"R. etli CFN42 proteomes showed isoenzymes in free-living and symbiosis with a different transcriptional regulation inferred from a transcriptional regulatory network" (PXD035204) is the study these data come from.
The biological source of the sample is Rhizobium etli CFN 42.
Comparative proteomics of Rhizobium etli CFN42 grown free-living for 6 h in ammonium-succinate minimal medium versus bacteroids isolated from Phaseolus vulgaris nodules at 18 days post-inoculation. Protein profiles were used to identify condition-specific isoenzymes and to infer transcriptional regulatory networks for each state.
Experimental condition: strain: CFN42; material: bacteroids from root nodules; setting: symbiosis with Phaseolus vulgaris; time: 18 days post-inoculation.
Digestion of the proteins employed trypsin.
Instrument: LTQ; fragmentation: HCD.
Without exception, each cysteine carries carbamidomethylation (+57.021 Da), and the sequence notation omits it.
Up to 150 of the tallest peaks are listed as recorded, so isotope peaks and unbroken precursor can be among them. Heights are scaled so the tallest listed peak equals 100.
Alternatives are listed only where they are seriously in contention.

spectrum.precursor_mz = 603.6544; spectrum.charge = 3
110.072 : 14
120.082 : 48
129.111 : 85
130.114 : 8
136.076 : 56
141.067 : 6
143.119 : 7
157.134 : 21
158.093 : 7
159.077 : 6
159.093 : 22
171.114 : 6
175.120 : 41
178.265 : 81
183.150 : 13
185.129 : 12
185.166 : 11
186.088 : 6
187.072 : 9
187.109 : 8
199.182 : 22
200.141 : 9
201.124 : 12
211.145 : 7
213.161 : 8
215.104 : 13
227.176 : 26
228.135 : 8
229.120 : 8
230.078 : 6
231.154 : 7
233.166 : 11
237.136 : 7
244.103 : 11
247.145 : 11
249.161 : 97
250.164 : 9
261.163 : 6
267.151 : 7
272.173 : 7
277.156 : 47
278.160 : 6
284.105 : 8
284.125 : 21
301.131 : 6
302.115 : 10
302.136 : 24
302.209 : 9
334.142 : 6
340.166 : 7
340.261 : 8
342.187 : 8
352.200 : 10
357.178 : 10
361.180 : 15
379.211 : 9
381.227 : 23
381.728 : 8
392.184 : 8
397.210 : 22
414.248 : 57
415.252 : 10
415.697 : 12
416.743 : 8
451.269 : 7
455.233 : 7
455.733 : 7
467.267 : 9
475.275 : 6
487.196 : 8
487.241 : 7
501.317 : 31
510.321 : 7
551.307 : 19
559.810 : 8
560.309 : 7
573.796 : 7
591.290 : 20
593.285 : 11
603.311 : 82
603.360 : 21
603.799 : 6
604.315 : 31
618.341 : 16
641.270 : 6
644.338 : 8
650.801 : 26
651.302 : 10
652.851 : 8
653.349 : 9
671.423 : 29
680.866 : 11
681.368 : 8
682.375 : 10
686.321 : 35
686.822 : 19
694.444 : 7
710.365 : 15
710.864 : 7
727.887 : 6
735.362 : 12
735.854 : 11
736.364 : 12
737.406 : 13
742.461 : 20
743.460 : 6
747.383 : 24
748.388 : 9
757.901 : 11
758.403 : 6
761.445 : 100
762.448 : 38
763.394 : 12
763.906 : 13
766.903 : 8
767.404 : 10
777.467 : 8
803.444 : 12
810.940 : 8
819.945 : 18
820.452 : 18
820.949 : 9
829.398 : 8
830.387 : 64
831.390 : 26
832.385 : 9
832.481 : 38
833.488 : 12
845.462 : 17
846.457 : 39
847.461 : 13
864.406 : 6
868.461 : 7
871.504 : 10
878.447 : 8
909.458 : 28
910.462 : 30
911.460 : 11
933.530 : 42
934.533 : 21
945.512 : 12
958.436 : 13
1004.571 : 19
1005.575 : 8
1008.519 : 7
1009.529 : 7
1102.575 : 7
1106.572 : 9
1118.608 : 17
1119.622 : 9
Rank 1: LYLDWNATAPLHPAAR (confidence 99%)
Modified residues: none
Elemental formula: C84H125N23O22
Calculated monoisotopic mass: 1807.9370 Da
Mass error: +2.4 ppm
Share of listed intensity explained: 33%
Bond coverage: 11 of 15
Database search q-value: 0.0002
Precursor neutral mass: 1807.941 Da
Fragment matches:
* 175.120 = y1
* 414.248 = y4
* 551.307 = y5
* 761.445 = y7
* 381.227 = y7++
* 832.481 = y8
* 416.743 = y8++
* 933.530 = y9
* 467.267 = y9++
* 1004.571 = y10
* 1118.608 = y11
* 559.810 = y11++
* 652.851 = y12++
* 710.365 = y13++
* 766.903 = y14++
* 277.156 = b2
* 158.093 = y1-NH3
* 644.338 = y12-NH3++
* 757.901 = y14-H2O++
* 249.161 = a2
* 392.184 = internal-YLD
* 487.196 = internal-DWNA
* 110.072 = imm. H
* 136.076 = imm. Y
* 159.093 = imm. W
* 250.164 = a2 13C
* 278.160 = b2 13C
* 381.728 = y7++ 13C
* 415.252 = y4 13C
* 560.309 = y11++ 13C
* 653.349 = y12++ 13C
* 710.864 = y13++ 13C
* 758.403 = y14-H2O++ 13C
* 762.448 = y7 13C
* 767.404 = y14++ 13C
* 833.488 = y8 13C
* 934.533 = y9 13C
* 1005.575 = y10 13C